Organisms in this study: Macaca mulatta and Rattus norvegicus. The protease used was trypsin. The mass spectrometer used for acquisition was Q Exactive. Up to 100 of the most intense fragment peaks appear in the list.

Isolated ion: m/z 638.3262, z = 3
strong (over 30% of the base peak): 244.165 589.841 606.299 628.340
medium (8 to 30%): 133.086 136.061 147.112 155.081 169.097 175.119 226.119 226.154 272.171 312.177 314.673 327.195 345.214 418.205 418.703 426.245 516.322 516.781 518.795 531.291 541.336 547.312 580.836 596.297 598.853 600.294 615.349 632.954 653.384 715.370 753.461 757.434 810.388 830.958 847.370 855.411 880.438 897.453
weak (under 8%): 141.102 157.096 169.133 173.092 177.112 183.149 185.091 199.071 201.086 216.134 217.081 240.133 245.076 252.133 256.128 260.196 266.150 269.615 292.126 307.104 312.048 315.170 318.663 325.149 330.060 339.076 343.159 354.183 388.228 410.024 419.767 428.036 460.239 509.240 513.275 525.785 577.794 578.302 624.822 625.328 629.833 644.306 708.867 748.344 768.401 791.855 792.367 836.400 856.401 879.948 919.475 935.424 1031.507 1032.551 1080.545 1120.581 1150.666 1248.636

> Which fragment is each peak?
147.112	y1
155.081	b2
226.154	y2-H2O
244.165	y2
252.133	b3
345.214	y3
541.336	y5
624.822	y11++
625.328	y11++ 13C
708.867	y13++
830.958	y17-H3PO4++
879.948	y17++
1080.545	y9
1150.666	y11-H3PO4
1248.636	y11

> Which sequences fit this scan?
- GPPASSPAPAPKFS(ph)PVTPK | 99%

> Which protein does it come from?
Zyxin (ZYX, H9ZDD0, Macaca mulatta), residues 254 to 272; it is shared, with other genes numbering 1.

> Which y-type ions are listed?
y1, y2, y3, y5, y9, y11, y13 and y17.